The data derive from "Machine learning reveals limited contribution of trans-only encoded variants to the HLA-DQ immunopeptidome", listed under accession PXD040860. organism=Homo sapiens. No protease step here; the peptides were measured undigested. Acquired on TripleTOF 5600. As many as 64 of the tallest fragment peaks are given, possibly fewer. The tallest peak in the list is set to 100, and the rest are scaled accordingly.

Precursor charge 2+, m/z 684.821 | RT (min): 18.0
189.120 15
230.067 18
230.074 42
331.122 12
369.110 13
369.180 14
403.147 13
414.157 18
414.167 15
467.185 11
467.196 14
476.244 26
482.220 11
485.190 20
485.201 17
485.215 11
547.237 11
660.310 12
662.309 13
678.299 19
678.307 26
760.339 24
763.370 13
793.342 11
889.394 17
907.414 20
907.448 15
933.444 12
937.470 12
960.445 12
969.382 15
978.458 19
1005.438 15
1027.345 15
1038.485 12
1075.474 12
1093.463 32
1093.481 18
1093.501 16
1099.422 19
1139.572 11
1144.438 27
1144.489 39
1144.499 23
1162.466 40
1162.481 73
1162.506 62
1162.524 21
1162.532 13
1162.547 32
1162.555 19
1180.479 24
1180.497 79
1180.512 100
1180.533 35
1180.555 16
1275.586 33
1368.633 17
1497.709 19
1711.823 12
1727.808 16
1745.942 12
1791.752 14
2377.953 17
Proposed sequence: DNTTAKEFADSLG, probability 99%
Modified residues: none | Molecular formula: C57H89N15O24 | Measured neutral mass: 1367.627 Da | Stretches of unproven order: D1-N2, A5-E7, L12-G13
Peak identities:
- 189.120: y2
- 230.074: b2
- 331.122: b3
- 414.157: b4-H2O
- 485.201: b5-H2O
- 547.237: b10²⁺
- 760.339: b7
- 889.394: b8-H2O
- 907.414: b8
- 937.470: y9
- 960.445: b9-H2O
- 978.458: b9
- 1075.474: b10-H2O
- 1093.481: b10
- 1139.572: y11
- 1162.506: b11-H2O
- 1180.512: b11
- 1275.586: b12-H2O
- 1368.633: parent